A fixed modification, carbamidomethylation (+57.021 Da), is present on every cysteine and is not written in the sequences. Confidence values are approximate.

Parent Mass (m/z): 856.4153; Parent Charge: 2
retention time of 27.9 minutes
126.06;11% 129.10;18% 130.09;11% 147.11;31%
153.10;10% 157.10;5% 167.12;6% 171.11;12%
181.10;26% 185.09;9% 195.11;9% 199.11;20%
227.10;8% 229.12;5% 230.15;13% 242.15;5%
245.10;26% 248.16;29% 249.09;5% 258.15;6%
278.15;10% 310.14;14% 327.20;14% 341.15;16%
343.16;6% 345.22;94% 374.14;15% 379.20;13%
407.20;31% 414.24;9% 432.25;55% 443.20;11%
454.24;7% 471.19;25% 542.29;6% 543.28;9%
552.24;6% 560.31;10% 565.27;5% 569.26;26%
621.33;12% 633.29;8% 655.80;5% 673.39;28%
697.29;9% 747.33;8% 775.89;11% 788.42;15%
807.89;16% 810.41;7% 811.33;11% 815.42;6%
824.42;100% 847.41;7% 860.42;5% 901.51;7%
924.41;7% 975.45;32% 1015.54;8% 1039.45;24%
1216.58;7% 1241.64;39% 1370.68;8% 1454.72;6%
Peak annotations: 824.42 -> precursor-CH4SO^2; 345.22 -> y3; 432.25 -> y4; 1241.64 -> y11; 975.45 -> b9-CH4SO; 407.20 -> b4-CH4SO; 147.11 -> y1; 248.16 -> y2; 673.39 -> y6; 181.10 -> internal PT-H2O; 245.10 -> internal PM[Oxidation]; 569.26 -> internal PENLD; 471.19 -> b4; 1039.45 -> b9; 199.11 -> internal PT; 129.10 -> y1-H2O; 807.89 -> y14^2; 341.15 -> internal PEN; 374.14 -> internal PM[Oxidation]E; 788.42 -> y7; 327.20 -> y3-H2O; 230.15 -> y2-H2O; 171.11 -> internal PT-CO; 621.33 -> y11^2; 811.33 -> b7; 775.89 -> y14-CH4SO^2; 443.20 -> a4; 130.09 -> y1-NH3; 278.15 -> b3-CH4SO; 560.31 -> y5; 543.28 -> y5-NH3; 697.29 -> b6; 195.11 -> b2; 185.09 -> internal SP; 414.24 -> y4-H2O; 1370.68 -> y12; 1015.54 -> y9; 227.10 -> internal EP; 747.33 -> b7-CH4SO; 847.41 -> precursor-H2O^2; 924.41 -> b8; 901.51 -> y8; 167.12 -> a2; 343.16 -> internal NLD; 242.15 -> internal LQ; 860.42 -> b8-CH4SO; 229.12 -> internal LD; 157.10 -> internal SP-CO
Rank 1: PPM[Oxidation]EPENLDLQSPTK (prob. 0.99)
PTMs: oxidation on M3; Chemical formula: C73H118N18O27S; Monoisotopic mass: 1710.8135 Da; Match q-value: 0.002; Species: Homo sapiens; Cleavage: one end was not made by the enzyme; Stretches of unproven order: P5-E6

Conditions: Organism of origin: Homo sapiens. Recorded for this sample: material: BCL6 immunocomplex gel band; extract: BCL6 immunoprecipitation, in-gel trypsin digest; treatment: bait: BCL6. Proteins were digested with trypsin. Which instrument and fragmentation? Orbitrap Fusion Lumos and HCD.